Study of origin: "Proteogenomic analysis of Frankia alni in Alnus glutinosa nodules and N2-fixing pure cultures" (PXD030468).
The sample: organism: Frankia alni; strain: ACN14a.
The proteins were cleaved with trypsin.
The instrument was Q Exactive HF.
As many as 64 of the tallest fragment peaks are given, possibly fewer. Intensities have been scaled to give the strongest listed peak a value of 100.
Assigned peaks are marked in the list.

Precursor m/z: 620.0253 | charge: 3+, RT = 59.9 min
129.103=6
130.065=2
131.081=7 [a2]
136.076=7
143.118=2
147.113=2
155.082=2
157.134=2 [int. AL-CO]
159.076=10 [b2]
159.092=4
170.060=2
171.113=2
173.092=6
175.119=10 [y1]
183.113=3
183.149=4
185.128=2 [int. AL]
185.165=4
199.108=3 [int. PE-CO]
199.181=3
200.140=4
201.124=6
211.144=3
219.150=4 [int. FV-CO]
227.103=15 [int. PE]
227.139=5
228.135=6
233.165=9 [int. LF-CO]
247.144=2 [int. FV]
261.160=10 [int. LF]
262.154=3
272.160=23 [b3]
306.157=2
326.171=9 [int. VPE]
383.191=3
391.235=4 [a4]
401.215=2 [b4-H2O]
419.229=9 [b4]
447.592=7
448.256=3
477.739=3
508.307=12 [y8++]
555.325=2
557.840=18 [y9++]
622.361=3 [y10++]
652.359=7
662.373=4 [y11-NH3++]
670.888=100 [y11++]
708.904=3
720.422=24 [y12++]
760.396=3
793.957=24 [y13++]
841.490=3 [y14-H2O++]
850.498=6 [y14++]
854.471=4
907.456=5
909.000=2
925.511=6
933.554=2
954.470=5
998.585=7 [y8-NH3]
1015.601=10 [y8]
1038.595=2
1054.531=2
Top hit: SALFVPEVPFEVLVRR - firm
Formula: C88H140N22O22
Monoisotopic mass: 1857.0513 Da
Intensity explained: 71%
Bond coverage: 8 of 15
Order taken from the database: S1-A2, P9-R15